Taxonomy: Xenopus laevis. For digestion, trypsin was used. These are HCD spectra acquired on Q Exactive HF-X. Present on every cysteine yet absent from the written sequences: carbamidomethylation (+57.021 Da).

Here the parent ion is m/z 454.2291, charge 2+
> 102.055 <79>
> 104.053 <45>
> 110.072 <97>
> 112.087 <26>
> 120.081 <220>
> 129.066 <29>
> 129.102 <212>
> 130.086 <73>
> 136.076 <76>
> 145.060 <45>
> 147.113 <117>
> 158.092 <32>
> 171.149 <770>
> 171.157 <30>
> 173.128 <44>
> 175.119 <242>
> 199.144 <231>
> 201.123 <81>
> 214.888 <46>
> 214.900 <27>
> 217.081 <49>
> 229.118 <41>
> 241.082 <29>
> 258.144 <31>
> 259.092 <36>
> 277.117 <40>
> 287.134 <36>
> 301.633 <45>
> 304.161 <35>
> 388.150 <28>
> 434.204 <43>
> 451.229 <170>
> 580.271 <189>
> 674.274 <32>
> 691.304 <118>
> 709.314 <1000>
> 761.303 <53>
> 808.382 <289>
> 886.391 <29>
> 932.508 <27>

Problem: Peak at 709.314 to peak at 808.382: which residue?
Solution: The gap amounts to 99.068; the matching residue is valine (V) at residue mass 99.068.

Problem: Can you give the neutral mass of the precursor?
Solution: It is 906.444 Da, since (m/z − 1.00728) × 2 gives that value.

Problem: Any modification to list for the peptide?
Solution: None to report.

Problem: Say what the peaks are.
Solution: 175.12 -> y1 +R; 304.16 -> y2 +E; 451.23 -> y3 +F; 580.27 -> y4 +E; 709.31 -> y5 +E; 808.38 -> y6 +V; 199.14 -> b2 +VV; 158.09 -> y1-NH3; 287.13 -> y2-NH3; 434.20 -> y3-NH3; 691.30 -> y5-H2O; 171.15 -> a2; 201.12 -> int VE-CO; 229.12 -> int VE; 241.08 -> int EE-H2O; 259.09 -> int EE; 277.12 -> int EF; 102.06 -> immonium E; 112.09 -> immonium R-NH3; 120.08 -> immonium F

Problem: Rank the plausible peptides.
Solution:
  VVEEFER	99%